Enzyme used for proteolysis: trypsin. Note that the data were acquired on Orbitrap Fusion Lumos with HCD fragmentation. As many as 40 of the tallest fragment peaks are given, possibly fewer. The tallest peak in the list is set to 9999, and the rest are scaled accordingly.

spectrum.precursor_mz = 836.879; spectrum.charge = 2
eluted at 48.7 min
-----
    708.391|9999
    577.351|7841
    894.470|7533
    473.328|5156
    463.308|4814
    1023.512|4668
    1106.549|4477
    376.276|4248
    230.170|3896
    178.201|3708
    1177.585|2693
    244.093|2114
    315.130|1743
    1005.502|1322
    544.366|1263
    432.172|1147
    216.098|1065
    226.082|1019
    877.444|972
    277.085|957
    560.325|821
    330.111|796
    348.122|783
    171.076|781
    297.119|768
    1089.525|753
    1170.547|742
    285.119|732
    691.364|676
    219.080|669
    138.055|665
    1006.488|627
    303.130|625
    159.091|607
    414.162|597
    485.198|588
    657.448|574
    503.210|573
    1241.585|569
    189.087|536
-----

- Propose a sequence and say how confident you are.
  - STNEAM[+15.9949]EWMNSK[+229.1629]	0.99

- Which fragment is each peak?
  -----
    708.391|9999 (y4)
    577.351|7841 (y3)
    894.470|7533 (y5)
    473.328|5156 (?)
    463.308|4814 (y2)
    1023.512|4668 (y6)
    1106.549|4477 (y7-CH4SO)
    376.276|4248 (y1)
    230.170|3896 (whole tag)
    178.201|3708 (?)
    1177.585|2693 (y8-CH4SO)
    244.093|2114 (internal NE)
    315.130|1743 (internal NEA)
    1005.502|1322 (y6-H2O)
    544.366|1263 (?)
    432.172|1147 (b4)
    216.098|1065 (internal TN)
    226.082|1019 (internal NE-H2O)
    877.444|972 (y5-NH3)
    277.085|957 (internal M[+15.9949]E)
    560.325|821 (y3-NH3)
    330.111|796 (internal EAM[+15.9949]-H2O)
    348.122|783 (internal EAM[+15.9949])
    171.076|781 (b2-H2O)
    297.119|768 (internal NEA-H2O)
    1089.525|753 (?)
    1170.547|742 (y7)
    285.119|732 (b3-H2O)
    691.364|676 (y4-NH3)
    219.080|669 (internal AM[+15.9949])
    138.055|665 (?)
    1006.488|627 (y6-NH3)
    303.130|625 (b3)
    159.091|607 (Imm-W)
    414.162|597 (b4-H2O)
    485.198|588 (b5-H2O)
    657.448|574 (?)
    503.210|573 (b5)
    1241.585|569 (y8)
    189.087|536 (b2)
-----

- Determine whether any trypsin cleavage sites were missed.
  Missed cleavages: none.

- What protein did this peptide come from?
  Heat shock 70 kDa protein 4 (Hspa4, Q61316), residues 738 to 749.

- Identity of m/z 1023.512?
  m/z 1023.512 corresponds to y6, i.e. the last 6 residues (EWMNSK), charge 1+.